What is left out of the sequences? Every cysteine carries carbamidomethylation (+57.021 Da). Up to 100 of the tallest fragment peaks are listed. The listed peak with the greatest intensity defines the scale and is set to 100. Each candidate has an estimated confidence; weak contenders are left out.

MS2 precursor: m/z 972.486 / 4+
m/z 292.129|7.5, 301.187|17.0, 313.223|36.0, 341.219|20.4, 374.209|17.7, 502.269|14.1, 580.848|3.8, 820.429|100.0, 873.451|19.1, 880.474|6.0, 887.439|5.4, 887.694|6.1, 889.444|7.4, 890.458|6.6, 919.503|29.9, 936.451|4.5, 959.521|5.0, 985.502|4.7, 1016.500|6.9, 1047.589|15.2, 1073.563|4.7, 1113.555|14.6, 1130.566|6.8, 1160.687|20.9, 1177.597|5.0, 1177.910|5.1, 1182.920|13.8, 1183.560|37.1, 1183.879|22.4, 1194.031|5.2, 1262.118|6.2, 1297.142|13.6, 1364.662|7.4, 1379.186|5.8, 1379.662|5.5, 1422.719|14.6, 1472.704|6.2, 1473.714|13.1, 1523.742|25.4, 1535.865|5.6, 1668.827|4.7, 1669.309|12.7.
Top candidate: AVAVPIYQTTSYAFDDTQHGADLFDLKVPGNIYTR (confidence 90%)
Modifications: none
Elemental formula: C177H264N44O55
Monoisotopic mass: 3885.9214 Da
Explained intensity: 54%
Cleavages seen: 10 of 34
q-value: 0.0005
Protein match: Homocysteine synthase (metY, Q9HUE4)
Precursor neutral mass: 3885.915 Da
Marked peaks:
y7+ 820.429
a4+ 313.223
y8+ 919.503
y10+ 1160.687
b4+ 341.219
int. PIY 374.209
y9+ 1047.589
int. PIYQ 502.269
y31+++ 1182.920
y23++ 1297.142
int. YQ 292.129
y20++ 1130.566
y26++ 1472.704
y13+ 1535.865
y29++ 1668.827
y10++ 580.848

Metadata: Sample source (organism): Pseudomonas aeruginosa PAO1. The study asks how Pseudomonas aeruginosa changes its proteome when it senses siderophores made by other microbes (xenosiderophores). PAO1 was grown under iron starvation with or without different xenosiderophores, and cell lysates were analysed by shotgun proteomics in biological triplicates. Proteins were digested with trypsin. The measurements were made on Q Exactive.